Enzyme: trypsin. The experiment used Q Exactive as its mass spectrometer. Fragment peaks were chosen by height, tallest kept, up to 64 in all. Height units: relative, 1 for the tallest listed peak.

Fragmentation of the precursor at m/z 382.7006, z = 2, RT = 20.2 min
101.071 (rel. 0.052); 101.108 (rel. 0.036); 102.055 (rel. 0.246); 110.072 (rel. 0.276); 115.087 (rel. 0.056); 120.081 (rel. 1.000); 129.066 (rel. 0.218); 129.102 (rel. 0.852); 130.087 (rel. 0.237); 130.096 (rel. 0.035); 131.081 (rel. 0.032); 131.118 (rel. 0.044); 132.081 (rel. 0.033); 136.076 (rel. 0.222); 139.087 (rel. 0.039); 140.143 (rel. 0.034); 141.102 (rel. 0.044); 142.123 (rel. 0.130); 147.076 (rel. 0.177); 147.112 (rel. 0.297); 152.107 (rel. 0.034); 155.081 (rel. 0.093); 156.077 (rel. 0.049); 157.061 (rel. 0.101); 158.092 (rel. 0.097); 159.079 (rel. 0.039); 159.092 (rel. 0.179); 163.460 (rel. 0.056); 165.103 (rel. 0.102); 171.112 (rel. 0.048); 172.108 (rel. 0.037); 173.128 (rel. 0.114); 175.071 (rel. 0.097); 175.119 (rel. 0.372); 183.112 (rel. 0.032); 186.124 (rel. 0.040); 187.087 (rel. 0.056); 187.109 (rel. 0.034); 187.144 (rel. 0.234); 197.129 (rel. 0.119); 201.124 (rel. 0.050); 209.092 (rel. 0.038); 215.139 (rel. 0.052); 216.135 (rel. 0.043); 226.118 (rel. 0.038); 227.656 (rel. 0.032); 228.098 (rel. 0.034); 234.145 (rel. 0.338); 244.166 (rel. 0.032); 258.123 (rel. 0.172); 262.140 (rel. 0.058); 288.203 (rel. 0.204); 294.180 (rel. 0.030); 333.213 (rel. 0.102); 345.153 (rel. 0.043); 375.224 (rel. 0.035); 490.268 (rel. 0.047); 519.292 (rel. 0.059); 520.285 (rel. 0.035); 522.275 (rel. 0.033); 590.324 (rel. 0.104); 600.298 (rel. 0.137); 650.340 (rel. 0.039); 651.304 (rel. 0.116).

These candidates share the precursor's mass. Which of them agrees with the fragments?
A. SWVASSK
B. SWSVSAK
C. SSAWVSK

Option C, SSAWVSK. Number of matched b and y ions: 2 for A, 1 for B and 6 for C.

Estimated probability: 0.99
Assigned peaks:
mz,ion
147.112,y1 +K
234.145,y2 +S
333.213,y3 +V
519.292,y4 +W
590.324,y5 +A
175.071,b2 +SS
129.102,y1-H2O
130.087,y1-NH3
216.135,y2-H2O
157.061,b2-H2O
228.098,b3-H2O
147.076,a2
345.153,int SAW
101.108,imm. K
159.092,imm. W